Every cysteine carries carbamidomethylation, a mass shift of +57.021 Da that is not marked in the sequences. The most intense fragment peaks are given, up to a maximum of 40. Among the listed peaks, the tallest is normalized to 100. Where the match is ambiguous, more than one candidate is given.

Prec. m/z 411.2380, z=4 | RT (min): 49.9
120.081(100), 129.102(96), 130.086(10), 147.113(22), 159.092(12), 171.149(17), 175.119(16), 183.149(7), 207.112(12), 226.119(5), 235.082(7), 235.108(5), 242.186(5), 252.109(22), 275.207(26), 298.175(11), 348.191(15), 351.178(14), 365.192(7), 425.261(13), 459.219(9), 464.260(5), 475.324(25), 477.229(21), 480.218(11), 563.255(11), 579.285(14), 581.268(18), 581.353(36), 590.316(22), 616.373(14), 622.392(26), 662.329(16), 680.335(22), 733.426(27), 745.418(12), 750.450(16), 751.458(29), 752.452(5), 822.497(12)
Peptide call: VVNHLDTIQFSIKK 0.90
Modified residues: none
Molecular formula: C75H124N20O21
Theoretical neutral mass: 1640.9250 Da
Error: -1.3 ppm
Intensity explained: 54%
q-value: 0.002
Stretches of unproven order: V1-I8, S11-I12
Peak identities: 120.081 -> F immonium, 129.102 -> y1-H2O, 733.426 -> y6-NH3, 275.207 -> y2, 622.392 -> y5, 475.324 -> y4, 147.113 -> y1, 171.149 -> a2, 750.450 -> y6, 348.191 -> internal FSI, 351.178 -> internal VNH, 480.218 -> internal NHLD, 130.086 -> y1-NH3, 365.192 -> internal NHL, 464.260 -> internal VNHL

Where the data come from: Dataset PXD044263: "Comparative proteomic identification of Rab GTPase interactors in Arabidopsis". The sample material stems from Arabidopsis thaliana. Enzyme used for proteolysis: trypsin. Note that the instrument was Q Exactive.